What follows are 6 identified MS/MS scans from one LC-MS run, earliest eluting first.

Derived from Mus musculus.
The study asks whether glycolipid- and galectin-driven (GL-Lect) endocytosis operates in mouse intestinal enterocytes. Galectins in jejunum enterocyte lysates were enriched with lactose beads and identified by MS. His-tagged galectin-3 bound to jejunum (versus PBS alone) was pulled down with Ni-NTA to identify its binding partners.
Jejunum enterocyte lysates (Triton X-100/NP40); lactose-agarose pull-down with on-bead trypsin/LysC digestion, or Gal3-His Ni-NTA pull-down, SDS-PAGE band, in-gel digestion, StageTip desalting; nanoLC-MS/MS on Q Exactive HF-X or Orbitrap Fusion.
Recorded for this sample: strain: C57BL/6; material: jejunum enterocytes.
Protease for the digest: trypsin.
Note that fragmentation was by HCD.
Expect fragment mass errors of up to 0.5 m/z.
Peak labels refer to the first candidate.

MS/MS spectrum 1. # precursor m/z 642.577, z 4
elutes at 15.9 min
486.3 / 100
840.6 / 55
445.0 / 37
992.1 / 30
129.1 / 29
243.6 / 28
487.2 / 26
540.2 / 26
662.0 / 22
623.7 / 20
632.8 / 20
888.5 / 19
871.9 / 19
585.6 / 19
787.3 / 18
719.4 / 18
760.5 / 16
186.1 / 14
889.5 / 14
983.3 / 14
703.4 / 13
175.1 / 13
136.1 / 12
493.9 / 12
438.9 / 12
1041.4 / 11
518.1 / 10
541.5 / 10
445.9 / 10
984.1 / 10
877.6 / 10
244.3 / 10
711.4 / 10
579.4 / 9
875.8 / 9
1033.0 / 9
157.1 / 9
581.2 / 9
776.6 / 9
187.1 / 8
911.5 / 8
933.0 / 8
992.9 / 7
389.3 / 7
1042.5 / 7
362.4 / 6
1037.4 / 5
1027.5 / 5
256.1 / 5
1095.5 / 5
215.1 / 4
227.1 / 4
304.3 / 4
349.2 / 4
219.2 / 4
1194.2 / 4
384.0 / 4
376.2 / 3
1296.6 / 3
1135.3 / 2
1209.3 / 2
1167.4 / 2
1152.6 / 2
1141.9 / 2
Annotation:
  136.1 imm. Y
  157.1 y1-18
  175.1 y1
  243.6 y4(2+)
  304.3 b2
  389.3 y3
  445.0 b7(2+)
  486.3 y4
  487.2 y4+i
  540.2 b4 or b14(3+)
  585.6 y5
  632.8 b16(3+)
  662.0 b17(3+)
  703.4 b5
  760.5 b6
  787.3 y7
  840.6 y15(2+)
  888.5 b7
  889.5 b7+i
  933.0 y17(2+)
  992.1 b17(2+)
  1033.0 b18-17(2+) or b18-18(2+)
  1041.4 b18(2+)
  1167.4 y10
  1296.6 y11
Proposed peptide: FRHVYGKPASKENCYDSVPITR
Match probability: 0.90

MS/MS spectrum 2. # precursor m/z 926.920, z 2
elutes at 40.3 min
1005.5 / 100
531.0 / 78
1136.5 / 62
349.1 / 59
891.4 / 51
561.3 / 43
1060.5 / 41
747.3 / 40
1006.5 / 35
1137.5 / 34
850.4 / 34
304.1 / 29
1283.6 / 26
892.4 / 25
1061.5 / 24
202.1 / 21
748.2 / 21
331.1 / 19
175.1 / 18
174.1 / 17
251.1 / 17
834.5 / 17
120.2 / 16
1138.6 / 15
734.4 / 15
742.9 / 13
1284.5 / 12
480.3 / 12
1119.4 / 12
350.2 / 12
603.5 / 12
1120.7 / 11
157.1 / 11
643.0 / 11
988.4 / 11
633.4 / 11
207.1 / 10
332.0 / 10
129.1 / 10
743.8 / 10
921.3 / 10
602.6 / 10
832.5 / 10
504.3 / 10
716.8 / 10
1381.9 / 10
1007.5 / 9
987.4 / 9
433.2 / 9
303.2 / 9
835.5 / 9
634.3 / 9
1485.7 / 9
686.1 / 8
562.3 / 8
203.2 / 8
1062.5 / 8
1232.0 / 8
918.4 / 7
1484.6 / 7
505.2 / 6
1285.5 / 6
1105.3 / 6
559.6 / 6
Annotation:
  120.2 a1
  129.1 y1-18
  331.1 y3-18
  349.1 y3
  350.2 y3+i
  480.3 y4
  734.4 b7
  891.4 y9
  892.4 y9+i
  988.4 y10-18
  1006.5 y10
  1007.5 y10+i
  1119.4 y11
Proposed peptide: M[+15.9949]AADPECLDVGLAAMVCK
Match probability: 0.90

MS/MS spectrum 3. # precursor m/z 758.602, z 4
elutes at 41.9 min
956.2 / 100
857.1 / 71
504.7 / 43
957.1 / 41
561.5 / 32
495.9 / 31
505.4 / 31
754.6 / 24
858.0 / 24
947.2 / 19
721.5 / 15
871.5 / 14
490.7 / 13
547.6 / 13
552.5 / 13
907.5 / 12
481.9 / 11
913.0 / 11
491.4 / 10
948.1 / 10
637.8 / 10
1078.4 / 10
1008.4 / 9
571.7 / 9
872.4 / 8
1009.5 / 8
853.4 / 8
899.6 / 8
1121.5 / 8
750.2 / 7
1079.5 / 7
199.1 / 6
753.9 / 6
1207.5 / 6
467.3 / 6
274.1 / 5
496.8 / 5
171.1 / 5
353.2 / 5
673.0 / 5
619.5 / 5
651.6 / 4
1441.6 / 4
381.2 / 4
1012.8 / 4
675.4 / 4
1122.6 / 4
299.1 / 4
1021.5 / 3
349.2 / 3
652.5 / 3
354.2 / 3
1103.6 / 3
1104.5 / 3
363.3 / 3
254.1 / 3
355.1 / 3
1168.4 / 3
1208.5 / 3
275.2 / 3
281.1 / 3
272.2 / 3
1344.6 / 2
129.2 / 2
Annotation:
  353.2 a4
  363.3 b4-18
  381.2 b4
  504.7 b9(2+)
  552.5 b10-18(2+)
  561.5 b10(2+)
  571.7 y15(3+)
  619.5 y5
  637.8 y17(3+)
  673.0 y11(2+)
  721.5 y12(2+) or y19(3+)
  754.6 p-18(4+)
  853.4 b8-18
  857.1 y15(2+)
  871.5 b8
  872.4 b8+i
  907.5 y16(2+)
  913.0 b17(2+)
  947.2 y17-18(2+)
  956.2 y17(2+)
  1008.4 b9
  1078.4 y9
  1079.5 y9+i
  1103.6 b10-18
  1121.5 b10
  1122.6 b10+i
  1207.5 y10
  1208.5 y10+i
  1344.6 y11
  1441.6 y12
Proposed peptide: EGGHIVYDHLPTPSSPHESENEECVRI
Match probability: 0.90

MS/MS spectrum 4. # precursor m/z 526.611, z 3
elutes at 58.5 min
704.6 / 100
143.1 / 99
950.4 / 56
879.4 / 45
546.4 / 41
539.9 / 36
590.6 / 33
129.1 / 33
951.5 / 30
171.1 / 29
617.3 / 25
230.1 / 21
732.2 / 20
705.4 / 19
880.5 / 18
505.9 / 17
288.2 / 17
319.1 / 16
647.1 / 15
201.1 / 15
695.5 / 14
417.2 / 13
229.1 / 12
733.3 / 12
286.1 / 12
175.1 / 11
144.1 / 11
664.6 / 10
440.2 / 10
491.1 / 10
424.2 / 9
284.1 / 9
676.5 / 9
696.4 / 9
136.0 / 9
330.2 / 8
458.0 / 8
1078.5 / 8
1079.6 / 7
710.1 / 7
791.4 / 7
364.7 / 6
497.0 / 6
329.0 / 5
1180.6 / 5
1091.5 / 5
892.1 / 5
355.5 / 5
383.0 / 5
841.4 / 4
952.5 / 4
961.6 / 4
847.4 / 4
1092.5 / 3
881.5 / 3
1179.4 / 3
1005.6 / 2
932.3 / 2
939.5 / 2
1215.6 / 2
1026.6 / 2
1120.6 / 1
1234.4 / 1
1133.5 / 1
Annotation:
  143.1 a2
  171.1 b2
  175.1 y1
  286.1 b3
  288.2 y2
  417.2 y3
  440.2 y7(2+)
  539.9 y9(2+)
  546.4 y4
  590.6 y10(2+)
  617.3 y5
  647.1 y11(2+)
  695.5 y12-18(2+)
  704.6 y12(2+)
  732.2 y6
  733.3 y6+i
  879.4 y7
  880.5 y7+i
  932.3 y8-18
  950.4 y8
  951.5 y8+i
  1078.5 y9
  1179.4 y10
Proposed peptide: AVDLTKAFDAEELR
Match probability: 0.99

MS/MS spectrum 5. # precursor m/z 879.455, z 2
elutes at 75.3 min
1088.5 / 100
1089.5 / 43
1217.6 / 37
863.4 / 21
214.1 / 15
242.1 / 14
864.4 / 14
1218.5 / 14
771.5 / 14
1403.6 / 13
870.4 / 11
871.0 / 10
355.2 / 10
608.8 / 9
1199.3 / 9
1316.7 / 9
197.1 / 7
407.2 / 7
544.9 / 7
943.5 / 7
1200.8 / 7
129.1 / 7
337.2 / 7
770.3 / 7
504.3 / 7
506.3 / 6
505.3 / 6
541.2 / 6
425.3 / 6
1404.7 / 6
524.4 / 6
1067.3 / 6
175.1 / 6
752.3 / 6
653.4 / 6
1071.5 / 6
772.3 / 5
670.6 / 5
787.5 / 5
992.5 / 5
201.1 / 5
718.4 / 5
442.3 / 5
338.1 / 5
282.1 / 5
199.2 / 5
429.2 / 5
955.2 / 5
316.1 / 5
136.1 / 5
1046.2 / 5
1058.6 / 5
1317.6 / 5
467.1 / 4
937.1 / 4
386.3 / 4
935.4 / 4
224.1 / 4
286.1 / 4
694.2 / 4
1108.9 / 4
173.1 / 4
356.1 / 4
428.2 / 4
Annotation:
  175.1 y1
  214.1 a2
  224.1 b2-18
  242.1 b2
  337.2 b3-18
  355.2 b3
  407.2 y3-18
  442.3 b4
  524.4 b5-17
  541.2 b5
  544.9 y11(2+)
  653.4 b6-17
  863.4 y8
  864.4 y8+i
  870.4 p-18(2+)
  992.5 b10
  1071.5 y11-17
  1088.5 y11
  1089.5 y11+i
  1217.6 y12
  1218.5 y12+i
  1316.7 y13
  1317.6 y13+i
  1403.6 y14
  1404.7 y14+i
Proposed peptide: QLLSVEPGAPGLGNCFR
Match probability: 0.90

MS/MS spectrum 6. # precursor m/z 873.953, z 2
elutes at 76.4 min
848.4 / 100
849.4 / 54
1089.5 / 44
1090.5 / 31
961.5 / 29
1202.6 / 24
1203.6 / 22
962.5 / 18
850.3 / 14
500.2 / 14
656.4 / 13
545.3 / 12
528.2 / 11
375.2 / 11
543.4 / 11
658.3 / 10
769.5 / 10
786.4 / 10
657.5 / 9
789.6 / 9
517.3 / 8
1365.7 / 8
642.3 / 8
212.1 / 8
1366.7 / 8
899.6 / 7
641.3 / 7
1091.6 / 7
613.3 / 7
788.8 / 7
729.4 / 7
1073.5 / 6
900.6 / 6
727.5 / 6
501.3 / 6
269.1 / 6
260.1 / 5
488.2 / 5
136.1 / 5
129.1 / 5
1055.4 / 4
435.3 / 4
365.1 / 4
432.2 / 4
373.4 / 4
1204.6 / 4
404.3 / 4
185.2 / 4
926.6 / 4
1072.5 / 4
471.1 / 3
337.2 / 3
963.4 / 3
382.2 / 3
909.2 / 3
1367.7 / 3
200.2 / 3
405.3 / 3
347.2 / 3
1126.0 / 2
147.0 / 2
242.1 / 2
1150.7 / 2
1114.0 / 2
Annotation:
  136.1 imm. Y
  365.1 b4-17
  382.2 b4
  435.3 y3
  517.3 a5
  528.2 b5-17
  545.3 b5
  641.3 b6-17
  658.3 b6
  769.5 b7-17
  786.4 b7
  848.4 y7
  849.4 y7+i
  899.6 b8
  961.5 y8
  962.5 y8+i
  1072.5 y9-17
  1089.5 y9
  1090.5 y9+i
  1202.6 y10
  1203.6 y10+i
  1365.7 y11
  1366.7 y11+i
Proposed peptide: LGPNYLQIPVNCPYR
Match probability: 0.90